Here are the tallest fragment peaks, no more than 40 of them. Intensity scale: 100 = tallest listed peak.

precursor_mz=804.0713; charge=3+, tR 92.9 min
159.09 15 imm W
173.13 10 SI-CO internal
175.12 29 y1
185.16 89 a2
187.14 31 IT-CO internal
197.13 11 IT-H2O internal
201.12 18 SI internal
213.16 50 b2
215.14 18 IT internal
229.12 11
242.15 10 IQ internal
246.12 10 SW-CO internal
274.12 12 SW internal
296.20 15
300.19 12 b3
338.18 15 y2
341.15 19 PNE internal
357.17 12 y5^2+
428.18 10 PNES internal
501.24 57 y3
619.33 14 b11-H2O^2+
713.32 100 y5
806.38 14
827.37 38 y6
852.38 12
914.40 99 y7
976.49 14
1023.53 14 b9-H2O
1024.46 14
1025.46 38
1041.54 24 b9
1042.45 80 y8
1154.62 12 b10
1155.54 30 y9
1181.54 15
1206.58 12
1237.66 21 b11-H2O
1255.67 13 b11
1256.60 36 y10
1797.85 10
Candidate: LVSWKPNESITIQSNPDYYR
How sure: high
PTMs: none; Elemental formula: C109H164N28O34; Calculated monoisotopic mass: 2409.1965 Da; Error: -1.8 ppm; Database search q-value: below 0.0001; Source protein: Peptide/opine/nickel uptake family ABC transporter, periplasmic substrate-binding protein (SPO1543, Q5LT71); Taxon: Ruegeria pomeroyi; Observed mass: 2409.192 Da; Stretches of unproven order: L1-V2, W4-S9, P16-D17

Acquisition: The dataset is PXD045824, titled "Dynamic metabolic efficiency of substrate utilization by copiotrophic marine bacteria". Species listed for the study: Alteromonas macleodii and Ruegeria pomeroyi DSS-3. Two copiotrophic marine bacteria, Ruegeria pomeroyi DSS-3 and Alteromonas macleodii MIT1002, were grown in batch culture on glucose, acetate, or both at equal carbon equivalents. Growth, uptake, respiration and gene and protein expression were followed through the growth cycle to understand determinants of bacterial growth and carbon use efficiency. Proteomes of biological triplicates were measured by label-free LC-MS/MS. Experimental condition: strain: DSS-3; material: cells; medium: acetate. The digest was prepared with trypsin. Instrument: Orbitrap Fusion.